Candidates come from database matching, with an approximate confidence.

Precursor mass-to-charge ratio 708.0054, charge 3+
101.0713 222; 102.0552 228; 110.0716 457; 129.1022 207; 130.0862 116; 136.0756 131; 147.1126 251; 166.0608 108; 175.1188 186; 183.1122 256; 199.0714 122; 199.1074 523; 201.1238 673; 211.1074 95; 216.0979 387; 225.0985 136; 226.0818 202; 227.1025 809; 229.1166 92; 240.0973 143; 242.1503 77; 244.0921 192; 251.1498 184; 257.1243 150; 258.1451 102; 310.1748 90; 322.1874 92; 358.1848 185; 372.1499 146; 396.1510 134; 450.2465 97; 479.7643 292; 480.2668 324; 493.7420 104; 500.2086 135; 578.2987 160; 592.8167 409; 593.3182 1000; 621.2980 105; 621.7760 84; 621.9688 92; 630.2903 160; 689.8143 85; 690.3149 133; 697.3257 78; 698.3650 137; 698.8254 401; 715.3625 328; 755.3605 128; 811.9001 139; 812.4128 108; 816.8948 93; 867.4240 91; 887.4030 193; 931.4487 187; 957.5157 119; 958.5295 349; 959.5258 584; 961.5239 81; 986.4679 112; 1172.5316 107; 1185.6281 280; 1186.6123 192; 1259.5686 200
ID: NEQQIIHSGEVGDHQQFR (secure)
Modifications: none
Calculated monoisotopic mass: 2120.9988 Da
Backbone bonds with an ion: 14 of 17
From protein: Complement C1q-like protein 2 (LOC106568124, A0A1S3LRM2)
Position in protein: 206-223
Species: Salmo salar
Precursor neutral mass: 2120.994 Da
Order not shown by the fragments: N1-E2, G9-E10, G12-D13
Fragment matches: {"101.0713": "immonium Q", "102.0552": "immonium E", "110.0716": "immonium H", "175.1188": "y1", "216.0979": "a2", "226.0818": "b2-18", "244.0921": "b2", "322.1874": "y2", "358.1848": "y5^2+", "372.1499": "b3", "450.2465": "y3", "493.7420": "y8^2+", "500.2086": "b4", "578.2987": "y4", "621.7760": "y11-17^2+", "630.2903": "y11^2+", "689.8143": "y12-18^2+", "690.3149": "y12-17^2+", "698.8254": "y12^2+", "715.3625": "y5", "755.3605": "y13^2+", "811.9001": "y14^2+", "867.4240": "y15-17^2+", "887.4030": "y7", "931.4487": "y16-17^2+", "986.4679": "y8", "1172.5316": "y10", "1259.5686": "y11"}

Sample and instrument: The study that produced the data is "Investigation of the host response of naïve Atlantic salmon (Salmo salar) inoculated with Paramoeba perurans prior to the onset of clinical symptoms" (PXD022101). In terms of species, the sample is from Salmo salar. Conditions of this sample: material: blood serum. Digestion: trypsin. MS2 spectra: HCD, acquired on Q Exactive.